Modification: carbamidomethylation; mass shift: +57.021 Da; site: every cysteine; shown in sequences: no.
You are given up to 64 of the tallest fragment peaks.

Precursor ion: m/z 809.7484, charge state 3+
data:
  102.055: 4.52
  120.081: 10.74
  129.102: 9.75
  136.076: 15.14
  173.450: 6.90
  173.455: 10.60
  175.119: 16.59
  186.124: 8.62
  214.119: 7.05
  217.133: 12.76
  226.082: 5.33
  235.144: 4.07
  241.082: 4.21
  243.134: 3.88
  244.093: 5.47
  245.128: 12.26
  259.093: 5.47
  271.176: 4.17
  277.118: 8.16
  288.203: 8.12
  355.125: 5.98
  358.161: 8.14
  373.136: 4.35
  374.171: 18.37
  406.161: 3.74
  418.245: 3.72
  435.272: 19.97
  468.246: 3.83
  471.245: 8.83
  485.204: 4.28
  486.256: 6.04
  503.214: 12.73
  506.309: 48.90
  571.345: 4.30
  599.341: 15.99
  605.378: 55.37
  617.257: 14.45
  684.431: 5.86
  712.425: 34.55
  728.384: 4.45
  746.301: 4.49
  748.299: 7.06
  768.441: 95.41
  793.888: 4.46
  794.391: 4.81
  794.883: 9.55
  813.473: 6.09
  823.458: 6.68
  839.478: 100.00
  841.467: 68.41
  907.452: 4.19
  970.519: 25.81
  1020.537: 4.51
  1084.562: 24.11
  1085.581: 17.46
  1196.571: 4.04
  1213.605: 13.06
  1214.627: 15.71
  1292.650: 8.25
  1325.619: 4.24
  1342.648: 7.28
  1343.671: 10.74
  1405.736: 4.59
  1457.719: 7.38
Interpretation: KLDELIEPFEENMAYVAFLR
Confidence: confident
Modified residues: none; Monoisotopic mass: 2426.2192 Da; Precursor error: +1.7 ppm; Bonds covered: 15 of 19; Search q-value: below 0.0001; Measured neutral mass: 2426.223 Da; Residues the ladder does not order: K1-E4, P8-F9
Interpreted peaks:
  102.055 immonium E
  120.081 immonium F
  136.076 immonium Y
  175.119 y1
  217.133 int. PF-CO
  226.082 int. EN-H2O
  241.082 int. EE-H2O
  243.134 int. EL
  244.093 int. EN
  245.128 int. PF
  259.093 int. EE
  271.176 y2-NH3
  277.118 int. FE
  288.203 y2
  355.125 int. EEN-H2O
  358.161 int. LDE
  373.136 int. EEN
  374.171 int. EPF
  406.161 int. FEE
  418.245 y3-NH3
  435.272 y3
  468.246 b4-H2O
  471.245 int. LDEL
  486.256 b4
  503.214 int. EPFE
  506.309 y4
  571.345 a5
  599.341 b5
  605.378 y5
  617.257 int. PFEEN
  684.431 a6
  712.425 b6
  748.299 int. PFEENM
  768.441 y6
  793.888 y13^2
  794.391 y13^2 isotope
  794.883 b13^2
  813.473 a7
  823.458 b7-H2O
  839.478 y7
  841.467 b7
  970.519 y8
  1084.562 y9
  1085.581 b9
  1196.571 y10-NH3
  1213.605 y10
  1214.627 b10
  1325.619 y11-NH3
  1342.648 y11
  1343.671 b11
  1457.719 b12
Probably mixed in: NVLSNALDLVFEER (2+), giving b2 214.119, y7 907.452, y8 1020.537, y11 1292.650, y12 1405.736

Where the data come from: Species listed for the study: Sulfurospirillum multivorans and Sulfurospirillum cavolei NBRC 109482. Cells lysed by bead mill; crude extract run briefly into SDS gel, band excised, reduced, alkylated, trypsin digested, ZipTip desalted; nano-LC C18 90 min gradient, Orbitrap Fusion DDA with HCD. Experimental condition: material: cells; extract: crude extract, short SDS gel cleanup. Digestion of the proteins employed trypsin. The measurements used Orbitrap Fusion as the mass spectrometer and HCD for fragmentation.